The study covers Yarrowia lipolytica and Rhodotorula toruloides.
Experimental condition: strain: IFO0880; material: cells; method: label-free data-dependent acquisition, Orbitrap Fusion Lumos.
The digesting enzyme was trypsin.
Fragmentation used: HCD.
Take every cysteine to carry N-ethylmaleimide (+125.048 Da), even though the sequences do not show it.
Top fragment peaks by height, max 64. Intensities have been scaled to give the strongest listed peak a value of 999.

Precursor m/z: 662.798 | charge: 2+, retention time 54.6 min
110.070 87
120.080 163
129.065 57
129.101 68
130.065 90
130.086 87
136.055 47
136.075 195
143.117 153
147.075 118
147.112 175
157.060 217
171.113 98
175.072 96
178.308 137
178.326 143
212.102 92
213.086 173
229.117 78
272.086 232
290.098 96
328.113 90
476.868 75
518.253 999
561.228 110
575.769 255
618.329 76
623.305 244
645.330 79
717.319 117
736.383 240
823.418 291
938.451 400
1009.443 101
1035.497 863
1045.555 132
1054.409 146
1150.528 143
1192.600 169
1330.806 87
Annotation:
147.11,y1 +K
623.31,y5
736.38,y6 +I
823.42,y7 +S
938.45,y8 +D
1035.50,y9 +P
518.25,y9++
1150.53,y10 +D
575.77,y10++
175.07,b2 +SS
290.10,b3 +D
129.10,y1-H2O
130.09,y1-NH3
157.06,b2-H2O
272.09,b3-H2O
147.08,a2
213.09,internal DP
229.12,internal ID
328.11,internal DPD
120.08,imm F
Best match: SSDPDSIDDFVK (0.99)
Calculated monoisotopic mass: 1323.5830 Da
Matched intensity: 70%
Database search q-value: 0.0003
Observed mass: 1323.581 Da